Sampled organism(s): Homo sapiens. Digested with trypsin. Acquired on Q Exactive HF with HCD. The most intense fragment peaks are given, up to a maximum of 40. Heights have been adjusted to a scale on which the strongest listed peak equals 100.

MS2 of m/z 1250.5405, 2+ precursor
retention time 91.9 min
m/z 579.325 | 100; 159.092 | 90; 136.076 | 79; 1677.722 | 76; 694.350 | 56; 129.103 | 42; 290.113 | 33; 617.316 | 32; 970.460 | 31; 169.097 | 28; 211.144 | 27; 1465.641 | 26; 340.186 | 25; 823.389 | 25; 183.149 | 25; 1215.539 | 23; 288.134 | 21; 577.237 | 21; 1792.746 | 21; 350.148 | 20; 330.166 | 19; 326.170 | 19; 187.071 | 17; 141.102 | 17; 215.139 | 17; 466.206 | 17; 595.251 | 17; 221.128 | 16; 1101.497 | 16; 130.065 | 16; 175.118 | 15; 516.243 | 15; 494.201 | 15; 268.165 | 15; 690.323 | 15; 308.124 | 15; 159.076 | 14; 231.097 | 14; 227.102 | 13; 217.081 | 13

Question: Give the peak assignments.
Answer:
175.118  y1 +R
579.325  y5
694.350  y6 +N(deam)
823.389  y7 +E
970.460  y8 +F
1101.497  y9 +M
1215.539  y10 +N
1465.641  y12 +SY
1792.746  y15 +DPD
308.124  b3 +GSY
494.201  b4 +W
595.251  b5 +T
290.113  b3-H2O
577.237  b5-H2O
690.323  b6-H2O
466.206  a4
215.139  TL internal
288.134  WT internal
326.170  LDP internal
330.166  TLD internal
350.148  YW internal
516.243  WTLD internal
136.076  immonium Y
159.092  immonium W

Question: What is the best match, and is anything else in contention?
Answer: GSYWTLDPDSYNMFEN(deam)GSFLR
Probability correct: 99%